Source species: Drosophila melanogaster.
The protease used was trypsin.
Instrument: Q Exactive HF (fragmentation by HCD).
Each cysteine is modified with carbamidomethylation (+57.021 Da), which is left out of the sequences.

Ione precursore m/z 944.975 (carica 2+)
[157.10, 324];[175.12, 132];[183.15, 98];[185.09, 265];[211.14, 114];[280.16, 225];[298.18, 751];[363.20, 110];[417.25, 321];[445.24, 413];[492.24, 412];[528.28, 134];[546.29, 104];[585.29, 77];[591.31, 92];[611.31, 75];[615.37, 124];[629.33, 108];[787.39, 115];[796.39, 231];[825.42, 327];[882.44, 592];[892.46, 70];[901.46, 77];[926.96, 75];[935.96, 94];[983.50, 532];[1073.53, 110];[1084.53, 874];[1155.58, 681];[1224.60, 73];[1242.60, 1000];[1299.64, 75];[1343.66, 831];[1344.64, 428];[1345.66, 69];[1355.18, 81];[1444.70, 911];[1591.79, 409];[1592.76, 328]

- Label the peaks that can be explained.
  175.12 y1+ +R, 363.20 y3+ +ST, 492.24 y4+ +E, 591.31 y5+ +V, 825.42 y7+ +PH, 882.44 y8+ +G, 983.50 y9+ +T, 1084.53 y10+ +T, 1155.58 y11+ +A, 1242.60 y12+ +S, 1343.66 y13+ +T, 1444.70 y14+ +T, 1591.79 y15+ +F, 796.39 y15++, 901.46 y17++ +PL, 185.09 b2+ +SP, 298.18 b3+ +L, 445.24 b4+ +F, 546.29 b5+ +T, 1224.60 y12-H2O+, 892.46 y17-H2O++, 280.16 b3-H2O+, 528.28 b5-H2O+, 629.33 b6-H2O+, 787.39 b8-H2O+, 157.10 a2+, 417.25 a4+, 935.96 precursor-H2O++, 183.15 int. PL-CO, 211.14 int. PL

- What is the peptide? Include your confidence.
  * SPLFTTSATTGPHVESTR (99%)

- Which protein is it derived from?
  Protein 4.1 homolog (cora, Q9V8R9), residues 1590 to 1607; it is shared, with other genes numbering 1.

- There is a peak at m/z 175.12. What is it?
  Assignment for m/z 175.12: y1+, i.e. the last residue (R), charge 1+.

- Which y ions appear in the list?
  y1, y3, y4, y5, y7, y8, y9, y10, y11, y12, y13, y14, y15 and y17.